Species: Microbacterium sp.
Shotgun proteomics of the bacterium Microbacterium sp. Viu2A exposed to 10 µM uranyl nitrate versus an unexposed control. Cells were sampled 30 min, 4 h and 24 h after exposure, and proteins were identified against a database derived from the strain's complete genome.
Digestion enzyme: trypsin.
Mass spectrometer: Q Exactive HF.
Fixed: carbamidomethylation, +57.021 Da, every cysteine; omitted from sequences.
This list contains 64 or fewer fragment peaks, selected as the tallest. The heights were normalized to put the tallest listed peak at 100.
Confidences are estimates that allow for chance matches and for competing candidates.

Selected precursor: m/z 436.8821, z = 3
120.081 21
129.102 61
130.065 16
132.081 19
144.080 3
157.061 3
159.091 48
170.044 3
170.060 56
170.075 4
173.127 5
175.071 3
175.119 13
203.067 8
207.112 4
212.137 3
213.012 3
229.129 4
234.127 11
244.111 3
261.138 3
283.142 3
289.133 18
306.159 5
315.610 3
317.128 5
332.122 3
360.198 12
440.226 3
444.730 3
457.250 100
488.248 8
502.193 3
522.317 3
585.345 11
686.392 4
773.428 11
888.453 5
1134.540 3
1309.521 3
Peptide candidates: {"WFSDSTKPGQR": "secure"}
Elemental formula: C58H85N17O18
Precursor error: -1.1 ppm
Intensity explained: 52%
Bond coverage: 8 of 10
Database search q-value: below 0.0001
Neutral mass: 1307.624 Da
Order not fixed by the main ion series: W1-F2, G9-Q10
Fragment assignments: immonium F at 120.081 | immonium W at 159.091 | SD-CO internal at 175.071 | y1 at 175.119 | SD internal at 203.067 | y4 2+ at 229.129 | PGQ internal at 283.142 | a2 at 306.159 | y3 at 360.198 | y4-NH3 at 440.226 | y8 2+ at 444.730 | y4 at 457.250 | y9 2+ at 488.248 | y5 at 585.345 | y6 at 686.392 | y7 at 773.428 | y8 at 888.453